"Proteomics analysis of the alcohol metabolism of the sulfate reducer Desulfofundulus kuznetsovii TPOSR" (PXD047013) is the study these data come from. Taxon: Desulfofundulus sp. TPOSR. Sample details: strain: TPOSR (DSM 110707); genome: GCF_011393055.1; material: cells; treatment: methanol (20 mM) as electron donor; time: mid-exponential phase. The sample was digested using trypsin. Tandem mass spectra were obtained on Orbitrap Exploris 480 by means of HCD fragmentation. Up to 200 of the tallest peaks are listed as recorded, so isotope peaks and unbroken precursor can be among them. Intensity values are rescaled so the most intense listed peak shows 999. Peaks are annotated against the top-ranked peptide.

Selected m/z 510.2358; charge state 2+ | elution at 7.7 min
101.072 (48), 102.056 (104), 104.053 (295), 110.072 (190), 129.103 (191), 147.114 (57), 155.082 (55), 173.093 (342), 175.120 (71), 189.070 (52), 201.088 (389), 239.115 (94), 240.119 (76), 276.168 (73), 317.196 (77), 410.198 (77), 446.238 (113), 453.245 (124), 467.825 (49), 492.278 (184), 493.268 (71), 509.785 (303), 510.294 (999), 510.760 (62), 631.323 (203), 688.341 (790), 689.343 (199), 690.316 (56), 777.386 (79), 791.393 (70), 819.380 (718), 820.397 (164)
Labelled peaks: 101.072 imm Q, 102.056 imm E, 104.053 imm M, 173.093 a2, 175.120 y1, 189.070 internal MG, 201.088 b2, 317.196 y3, 410.198 y8^2+, 446.238 y4, 631.323 y6, 688.341 y7, 689.343 y7 isotope, 819.380 y8
Proposed peptide: AEMGGQEAAR
ID confidence: secure, 99%
Mods: none; Formula: C39H66N14O16S; Explained intensity: 55%; Bond coverage: 6 of 9; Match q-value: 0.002; Protein match: Triosephosphate isomerase (tpiA, A0A1M6C4Q7); Precursor neutral mass: 1018.457 Da